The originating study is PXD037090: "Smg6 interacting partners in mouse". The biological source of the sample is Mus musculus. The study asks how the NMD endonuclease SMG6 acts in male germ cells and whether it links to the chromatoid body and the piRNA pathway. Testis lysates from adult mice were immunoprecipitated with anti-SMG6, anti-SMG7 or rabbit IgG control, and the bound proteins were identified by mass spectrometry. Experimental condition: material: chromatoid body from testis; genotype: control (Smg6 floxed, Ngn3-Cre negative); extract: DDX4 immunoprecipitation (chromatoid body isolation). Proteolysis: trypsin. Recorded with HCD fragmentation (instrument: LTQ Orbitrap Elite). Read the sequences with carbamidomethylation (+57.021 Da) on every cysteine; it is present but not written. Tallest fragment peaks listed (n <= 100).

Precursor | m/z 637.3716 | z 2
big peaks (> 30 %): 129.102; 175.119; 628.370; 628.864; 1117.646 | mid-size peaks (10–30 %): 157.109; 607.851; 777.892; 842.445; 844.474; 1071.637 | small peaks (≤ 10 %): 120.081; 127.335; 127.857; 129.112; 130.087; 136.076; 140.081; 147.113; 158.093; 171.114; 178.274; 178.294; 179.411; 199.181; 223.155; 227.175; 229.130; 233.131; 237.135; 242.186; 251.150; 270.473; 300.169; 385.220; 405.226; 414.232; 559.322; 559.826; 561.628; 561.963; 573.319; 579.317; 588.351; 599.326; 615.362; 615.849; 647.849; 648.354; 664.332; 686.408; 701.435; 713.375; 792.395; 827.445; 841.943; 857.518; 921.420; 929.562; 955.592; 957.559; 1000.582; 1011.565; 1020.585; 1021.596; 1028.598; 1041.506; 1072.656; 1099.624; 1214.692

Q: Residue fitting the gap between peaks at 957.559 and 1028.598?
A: Gap of 71.039 observed, consistent with residue mass 71.037 for alanine (A).

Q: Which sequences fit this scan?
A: RPYGVITGLAAR - 0.99

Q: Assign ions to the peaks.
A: {"a1": 129.112, "imm(Y)": 136.076, "y1-H2O": 157.109, "y1-NH3": 158.093, "int(GL)": 171.114, "y1": 175.119, "y2-NH3": 229.130, "b2-NH3": 237.135, "y3-NH3": 300.169, "b7-H2O++": 385.220, "b8-NH3++": 414.232, "y11++": 559.322, "y11++ iso1": 559.826, "b5": 573.319, "y6": 588.351, "p-H2O++": 628.370, "p-NH3++": 628.864, "b6": 686.408, "y7": 701.435, "b8-NH3": 827.445, "b8": 844.474, "y9": 857.518, "a9": 929.562, "b9": 957.559, "b10-NH3": 1011.565, "y10": 1020.585, "y10 iso1": 1021.596, "b10": 1028.598, "a11": 1071.637, "b11": 1099.624, "y11": 1117.646}